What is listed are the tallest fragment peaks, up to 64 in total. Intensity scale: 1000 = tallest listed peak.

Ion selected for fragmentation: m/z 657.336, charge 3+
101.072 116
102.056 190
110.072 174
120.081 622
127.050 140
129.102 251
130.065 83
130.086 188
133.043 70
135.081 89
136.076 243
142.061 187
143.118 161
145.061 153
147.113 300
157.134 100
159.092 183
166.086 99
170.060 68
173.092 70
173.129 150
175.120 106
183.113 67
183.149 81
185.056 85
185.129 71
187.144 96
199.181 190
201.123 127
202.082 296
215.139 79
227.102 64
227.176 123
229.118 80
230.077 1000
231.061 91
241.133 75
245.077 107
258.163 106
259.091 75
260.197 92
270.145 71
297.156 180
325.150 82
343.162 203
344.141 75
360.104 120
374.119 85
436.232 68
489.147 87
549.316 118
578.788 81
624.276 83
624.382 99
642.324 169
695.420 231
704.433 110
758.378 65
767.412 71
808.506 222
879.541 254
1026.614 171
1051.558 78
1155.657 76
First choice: [Carbamidomethyl]-DGLLDDEEFALANHLIK (0.70)
Precursor neutral mass: 1968.986 Da
Annotated peaks: [(147.113, "y1"), (260.197, "y2"), (187.144, "y3^2+"), (624.382, "y5"), (695.420, "y6"), (808.506, "y7"), (879.541, "y8"), (1026.614, "y9"), (1155.657, "y10"), (230.077, "b2"), (343.162, "b3"), (129.102, "y1-H2O"), (130.086, "y1-NH3"), (325.150, "b3-H2O"), (145.061, "a1"), (202.082, "a2"), (157.134, "internal AL-CO"), (185.129, "internal AL"), (199.181, "internal LL-CO"), (201.123, "internal LD-CO"), (227.176, "internal LL"), (229.118, "internal LD"), (231.061, "internal DD"), (245.077, "internal DE"), (259.091, "internal EE"), (360.104, "internal DDE"), (374.119, "internal DEE"), (436.232, "internal LANH"), (489.147, "internal DDEE"), (102.056, "immonium E"), (110.072, "immonium H"), (120.081, "immonium F")]

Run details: Species listed for the study: Homo sapiens and Mus musculus. Sample conditions: strain: 4T1 (breast cancer cell line); material: exosomes from cell culture supernatant; extract: sequential ultracentrifugation, tryptic digest. For digestion, trypsin was used. The fragmentation method was HCD.